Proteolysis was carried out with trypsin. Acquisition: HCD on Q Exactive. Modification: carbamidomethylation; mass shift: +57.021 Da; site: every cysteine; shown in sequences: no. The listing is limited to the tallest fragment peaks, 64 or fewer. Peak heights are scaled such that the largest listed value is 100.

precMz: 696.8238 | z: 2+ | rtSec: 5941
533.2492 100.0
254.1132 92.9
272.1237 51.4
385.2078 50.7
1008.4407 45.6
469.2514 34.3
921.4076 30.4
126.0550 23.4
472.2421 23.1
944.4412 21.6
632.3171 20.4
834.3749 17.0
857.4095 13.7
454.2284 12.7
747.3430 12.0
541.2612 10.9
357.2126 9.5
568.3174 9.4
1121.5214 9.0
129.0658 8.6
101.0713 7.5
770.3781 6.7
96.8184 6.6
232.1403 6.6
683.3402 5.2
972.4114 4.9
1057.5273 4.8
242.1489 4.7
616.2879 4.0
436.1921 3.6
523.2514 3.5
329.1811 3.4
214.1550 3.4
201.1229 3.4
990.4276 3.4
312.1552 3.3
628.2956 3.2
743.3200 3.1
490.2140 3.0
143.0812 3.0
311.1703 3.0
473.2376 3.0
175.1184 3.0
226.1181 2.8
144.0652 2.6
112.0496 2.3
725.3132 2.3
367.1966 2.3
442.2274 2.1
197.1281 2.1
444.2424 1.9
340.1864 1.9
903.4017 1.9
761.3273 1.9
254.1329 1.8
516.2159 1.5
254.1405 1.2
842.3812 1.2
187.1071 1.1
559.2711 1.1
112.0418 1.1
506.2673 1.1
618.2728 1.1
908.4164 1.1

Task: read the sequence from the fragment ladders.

At charge 2+, a precursor m/z of 696.8238 gives a neutral mass of 1391.633 Da.

y ladder as read from the C-terminus, with water plus a proton (19.018) as the base:
y1 175.1184: +156.1006 = R
y2 232.1403: +57.0219 = G
y4 436.1921: +204.0518 = a mass that would fit G + M(+15.99)
y5 533.2492: +97.0571 = P
y6 632.3171: +99.0679 = V
y7 747.3430: +115.0259 = D
y8 834.3749: +87.0319 = S
y9 921.4076: +87.0327 = S
y10 1008.4407: +87.0331 = S
y11 1121.5214: +113.0807 = L/I
Remainder from the last y ion to MH+: 271.12 = a mass that would fit D + R

From a start of one proton (1.007), the b ions read from the N-terminal end:
b1 144.0652: +143.0579 = T with the terminal +42.01
b2 272.1237: +128.0585 = Q
b3 385.2078: +113.0841 = L/I
b4 472.2421: +87.0343 = S
b5 559.2711: +87.0290 = S
b7 761.3273: +202.0562 = a mass that would fit D + S

That gives (ac)-TQLSSSDVP<gap 204.0518>GR; these steps do not settle the rest. L stands for leucine or isoleucine, which have the same mass.

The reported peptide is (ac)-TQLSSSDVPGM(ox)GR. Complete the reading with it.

The gap of 204.0518 is GM(ox), calculated 204.057.
Calculated mass 1391.635 Da; observed 1391.633 Da.

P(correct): 0.99
What each peak is: y1+ (175.1184); y2+ (232.1403); y4+ (436.1921); y5+ (533.2492); y6+ (632.3171); y7+ (747.3430); y8+ (834.3749); y9+ (921.4076); y10+ (1008.4407); y11+ (1121.5214); b1+ (144.0652); b2+ (272.1237); b3+ (385.2078); b4+ (472.2421); b5+ (559.2711); b7+ (761.3273); y5-CH4SO+ (469.2514); y6-CH4SO+ (568.3174); y8-CH4SO+ (770.3781); y9-CH4SO+ (857.4095); y9-H2O+ (903.4017); y10-CH4SO+ (944.4412); y10-H2O+ (990.4276); y11-CH4SO+ (1057.5273); y12-H2O++ (616.2879); b2-H2O+ (254.1132); b3-H2O+ (367.1966); b4-H2O+ (454.2284); b5-H2O+ (541.2612); b6-H2O+ (628.2956); b7-H2O+ (743.3200); b8-H2O+ (842.3812); a3+ (357.2126); a4+ (444.2424); internal-VP (197.1281); internal-LS (201.1229); internal-QL-CO (214.1550); internal-QL (242.1489); internal-QLS-H2O (311.1703); internal-DVP (312.1552); internal-QLS (329.1811); imm. Q (101.0713)